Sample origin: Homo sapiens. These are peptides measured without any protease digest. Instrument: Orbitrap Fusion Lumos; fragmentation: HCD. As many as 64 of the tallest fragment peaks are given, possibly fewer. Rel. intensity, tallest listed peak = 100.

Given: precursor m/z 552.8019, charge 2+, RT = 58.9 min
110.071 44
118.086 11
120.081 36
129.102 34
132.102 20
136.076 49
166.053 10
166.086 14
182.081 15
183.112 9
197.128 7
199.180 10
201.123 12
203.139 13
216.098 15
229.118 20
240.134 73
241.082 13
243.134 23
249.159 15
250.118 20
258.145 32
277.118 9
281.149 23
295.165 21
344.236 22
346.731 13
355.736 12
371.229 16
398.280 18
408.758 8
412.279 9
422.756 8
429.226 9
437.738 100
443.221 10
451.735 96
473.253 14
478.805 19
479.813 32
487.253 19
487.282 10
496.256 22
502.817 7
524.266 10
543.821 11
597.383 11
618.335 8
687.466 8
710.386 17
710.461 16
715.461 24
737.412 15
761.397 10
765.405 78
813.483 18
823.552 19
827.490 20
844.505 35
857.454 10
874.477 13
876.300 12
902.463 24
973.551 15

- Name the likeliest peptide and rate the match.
  NYLRAFHAL (0.99)

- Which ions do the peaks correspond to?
  110.071 → immonium H
120.081 → immonium F
132.102 → y1
136.076 → immonium Y
203.139 → y2
250.118 → a2
443.221 → b7-NH3++
451.735 → b7++
487.253 → b8++
618.335 → b5
737.412 → a6
765.405 → b6
827.490 → y7
902.463 → b7

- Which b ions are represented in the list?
  b5, b6, b7 and b8.